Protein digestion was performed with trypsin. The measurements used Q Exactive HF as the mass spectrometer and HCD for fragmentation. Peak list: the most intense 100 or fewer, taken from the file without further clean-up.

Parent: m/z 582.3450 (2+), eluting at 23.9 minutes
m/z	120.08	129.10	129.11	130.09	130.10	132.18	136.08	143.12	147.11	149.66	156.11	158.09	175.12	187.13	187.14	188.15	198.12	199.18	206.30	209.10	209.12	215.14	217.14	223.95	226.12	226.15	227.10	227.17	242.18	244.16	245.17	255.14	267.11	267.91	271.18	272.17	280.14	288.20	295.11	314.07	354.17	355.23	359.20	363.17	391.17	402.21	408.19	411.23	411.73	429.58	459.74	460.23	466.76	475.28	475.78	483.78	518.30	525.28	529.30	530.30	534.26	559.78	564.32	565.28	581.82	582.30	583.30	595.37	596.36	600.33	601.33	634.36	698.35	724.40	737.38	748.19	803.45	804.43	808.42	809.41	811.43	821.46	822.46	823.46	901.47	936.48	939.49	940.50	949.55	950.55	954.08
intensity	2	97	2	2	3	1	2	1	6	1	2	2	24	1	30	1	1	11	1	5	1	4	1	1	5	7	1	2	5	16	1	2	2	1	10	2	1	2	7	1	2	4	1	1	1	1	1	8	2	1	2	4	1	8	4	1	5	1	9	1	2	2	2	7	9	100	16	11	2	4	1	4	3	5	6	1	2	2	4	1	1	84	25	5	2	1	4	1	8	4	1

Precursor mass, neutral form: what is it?
Evaluating 2 × (m/z − 1.00728) gives 1162.675 Da.

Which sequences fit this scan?
TLKPEGHILR
Chance of being right: 0.99
Other contenders: none

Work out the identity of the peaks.
175.12 = y1, 288.20 = y2, 595.37 = y5, 724.40 = y6, 821.46 = y7, 411.23 = y7++, 949.55 = y8, 475.28 = y8++, 215.14 = b2, 158.09 = y1-NH3, 271.18 = y2-NH3, 803.45 = y7-H2O, 804.43 = y7-NH3, 466.76 = y8-NH3++, 187.14 = a2, 226.15 = internal-KP, 227.10 = internal-PE, 242.18 = internal-LK, 129.11 = imm R, 188.15 = a2 isotope, 822.46 = y7 isotope, 950.55 = y8 isotope
Further peaks fit a co-eluting peptide: LLQAHAPSTPK, charge 2, m/z 581.83; its peaks: 147.11 = y1, 227.17 = b2, 244.16 = y2, 355.23 = b3, 529.30 = y5, 808.42 = y8, 936.48 = y9